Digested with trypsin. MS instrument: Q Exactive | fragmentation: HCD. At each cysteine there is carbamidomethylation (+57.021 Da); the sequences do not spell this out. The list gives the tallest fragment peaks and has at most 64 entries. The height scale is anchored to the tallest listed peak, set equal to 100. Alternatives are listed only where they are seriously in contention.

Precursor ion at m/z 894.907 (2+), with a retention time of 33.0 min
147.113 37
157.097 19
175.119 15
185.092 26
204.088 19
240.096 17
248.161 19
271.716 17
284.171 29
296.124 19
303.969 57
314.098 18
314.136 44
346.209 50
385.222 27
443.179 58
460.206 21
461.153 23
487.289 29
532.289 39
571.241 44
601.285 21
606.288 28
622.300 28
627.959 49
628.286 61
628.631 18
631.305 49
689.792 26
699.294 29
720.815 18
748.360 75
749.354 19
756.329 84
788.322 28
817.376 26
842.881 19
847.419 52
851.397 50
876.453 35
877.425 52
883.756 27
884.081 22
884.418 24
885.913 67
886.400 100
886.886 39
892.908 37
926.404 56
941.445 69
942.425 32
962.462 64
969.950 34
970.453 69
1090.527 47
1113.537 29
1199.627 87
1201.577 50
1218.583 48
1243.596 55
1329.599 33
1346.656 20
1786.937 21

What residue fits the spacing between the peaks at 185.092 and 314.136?
The residue mass of glutamate (E) is 129.043, which matches the gap of 129.044.

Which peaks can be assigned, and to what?
m/z 147.113: y1
m/z 157.097: a2
m/z 185.092: b2
m/z 284.171: y2
m/z 296.124: b3-H2O
m/z 314.136: b3
m/z 385.222: y3
m/z 443.179: b4
m/z 532.289: y4
m/z 571.241: b5
m/z 601.285: y10-NH3²⁺
m/z 699.294: b6
m/z 748.360: y6
m/z 842.881: y14-NH3²⁺
m/z 847.419: y7
m/z 851.397: y14²⁺
m/z 885.913: prec-H2O²⁺
m/z 886.400: prec-NH3²⁺
m/z 962.462: y8
m/z 1090.527: y9
m/z 1218.583: y10
m/z 1329.599: y11-NH3
m/z 1346.656: y11

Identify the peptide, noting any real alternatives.
SPEEQQQDVSEFTHK - 99%

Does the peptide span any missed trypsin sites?
It has none.

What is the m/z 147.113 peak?
That's y1 at m/z 147.113, in other words the last residue (K), charge 1+.